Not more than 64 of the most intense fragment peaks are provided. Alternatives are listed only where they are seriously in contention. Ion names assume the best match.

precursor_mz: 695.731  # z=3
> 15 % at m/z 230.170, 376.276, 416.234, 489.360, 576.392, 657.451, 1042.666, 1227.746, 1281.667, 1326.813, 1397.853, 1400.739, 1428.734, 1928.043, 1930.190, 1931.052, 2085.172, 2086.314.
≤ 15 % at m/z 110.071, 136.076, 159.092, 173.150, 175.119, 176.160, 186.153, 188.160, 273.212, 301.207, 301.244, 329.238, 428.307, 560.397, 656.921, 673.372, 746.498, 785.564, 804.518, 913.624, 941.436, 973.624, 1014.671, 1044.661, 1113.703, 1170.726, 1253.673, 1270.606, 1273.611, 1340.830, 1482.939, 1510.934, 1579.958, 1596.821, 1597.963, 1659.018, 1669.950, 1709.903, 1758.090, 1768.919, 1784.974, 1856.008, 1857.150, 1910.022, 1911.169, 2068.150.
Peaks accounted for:
376.276	y_1 +K(tmt)
489.360	y_2 +I
560.397	y_3 +A
657.451	y_4 +P
804.518	y_5 +F
1669.950	y_10
1784.974	y_11 +D
301.207	b_1 +(tmt)-A
416.234	b_2 +D
1281.667	b_7
1428.734	b_8 +F
1596.821	b_10 +PA
1709.903	b_11 +I
273.212	a_1
1253.673	a_7
1400.739	a_8
2085.172	precursor
230.170	whole tag
Likeliest peptide: (tmt)-ADFSC(cam)NK(tmt)FPAIK(tmt) 99%
PTMs: a TMT 6/10/11-plex tag on the N-terminus, carbamidomethylation on C5, a TMT 6/10/11-plex tag on K7 and a TMT 6/10/11-plex tag on K12
Calculated mass: 2084.1697 Da
Cleavages seen: 7 of 11
Protein match: Protein-glutamine gamma-glutamyltransferase E (TGM3, Q08188)
Position in protein: 673-684
Taxon: Homo sapiens
Measured neutral mass: 2084.171 Da
Cleavage: one end was not made by the enzyme
Residues the ladder does not order: F3-K7

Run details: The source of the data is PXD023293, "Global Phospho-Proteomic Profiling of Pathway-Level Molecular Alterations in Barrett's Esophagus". The sample under study is from Homo sapiens. Recorded for this sample: material: esophageal biopsy; multiplexed: Barrett's esophagus, paired adjacent normal and non-Barrett's control biopsies. The enzyme used for digestion was trypsin. Instrument | Q Exactive HF-X. Fragment m/z values are singly charged equivalents where a charge could be assigned, and as recorded otherwise.